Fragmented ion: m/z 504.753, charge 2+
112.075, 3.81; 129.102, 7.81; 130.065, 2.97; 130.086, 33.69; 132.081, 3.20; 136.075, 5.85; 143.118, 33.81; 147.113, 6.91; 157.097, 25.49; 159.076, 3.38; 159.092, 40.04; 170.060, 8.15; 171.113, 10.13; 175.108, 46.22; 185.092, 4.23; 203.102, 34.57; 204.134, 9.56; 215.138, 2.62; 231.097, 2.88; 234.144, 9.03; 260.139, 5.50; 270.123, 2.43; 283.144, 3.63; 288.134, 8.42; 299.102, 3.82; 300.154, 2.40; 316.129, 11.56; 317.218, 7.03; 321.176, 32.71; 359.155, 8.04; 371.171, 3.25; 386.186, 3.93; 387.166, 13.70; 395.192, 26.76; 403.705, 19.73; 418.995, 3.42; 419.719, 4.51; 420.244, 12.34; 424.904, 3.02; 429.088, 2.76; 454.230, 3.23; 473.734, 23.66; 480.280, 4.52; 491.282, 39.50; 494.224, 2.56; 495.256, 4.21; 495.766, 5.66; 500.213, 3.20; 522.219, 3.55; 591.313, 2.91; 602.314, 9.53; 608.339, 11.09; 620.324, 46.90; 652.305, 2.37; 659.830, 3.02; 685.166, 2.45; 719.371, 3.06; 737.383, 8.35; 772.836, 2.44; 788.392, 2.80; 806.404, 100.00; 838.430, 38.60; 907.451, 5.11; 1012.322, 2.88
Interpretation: TTWEAVSSK
Chance of being right: 99%
Elemental formula: C44H69N11O16; Theoretical neutral mass: 1007.4924 Da; Share of listed intensity explained: 66%; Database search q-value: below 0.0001; Source protein: Glycine--tRNA ligase (CHLRE_05g233800v5, A0A2K3DRT1); Protein positions: 673-681; Protein's organism: Chlamydomonas reinhardtii
Peak assignments: 129.102: y(1)-H2O; 130.086: y(1)-NH3; 147.113: y(1); 159.092: imm. W; 175.108: a(2); 185.092: b(2)-H2O; 203.102: b(2); 234.144: y(2); 260.139: internal TW-CO; 270.123: internal TW-H2O; 288.134: internal TW; 300.154: internal EAV; 316.129: internal WE; 321.176: y(3); 371.171: b(3)-H2O; 387.166: internal WEA; 395.192: y(7)-NH3++; 403.705: y(7)++; 420.244: y(4); 454.230: y(8)++; 491.282: y(5); 500.213: b(4)-H2O; 602.314: y(6)-H2O; 620.324: y(6); 788.392: y(7)-H2O; 806.404: y(7); 907.451: y(8)
Likely co-fragmented peptide: AVTEQYLGK, charge 2, m/z 504.77; its peaks: 171.113: b(2); 204.134: y(2); 317.218: y(3); 480.280: y(4); 608.339: y(5); 737.383: y(6); 838.430: y(7)

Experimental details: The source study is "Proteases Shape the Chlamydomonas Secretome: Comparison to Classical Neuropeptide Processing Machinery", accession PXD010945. This one is from Chlamydomonas reinhardtii. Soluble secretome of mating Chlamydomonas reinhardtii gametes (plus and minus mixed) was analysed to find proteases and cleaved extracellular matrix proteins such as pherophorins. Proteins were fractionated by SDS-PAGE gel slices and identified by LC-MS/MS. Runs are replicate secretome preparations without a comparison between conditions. Conditions of this sample: material: soluble secretome of mating gametes; extract: SDS-PAGE gel slice, tryptic digest. Cleavage enzyme: trypsin. MS/MS acquired on Orbitrap Fusion.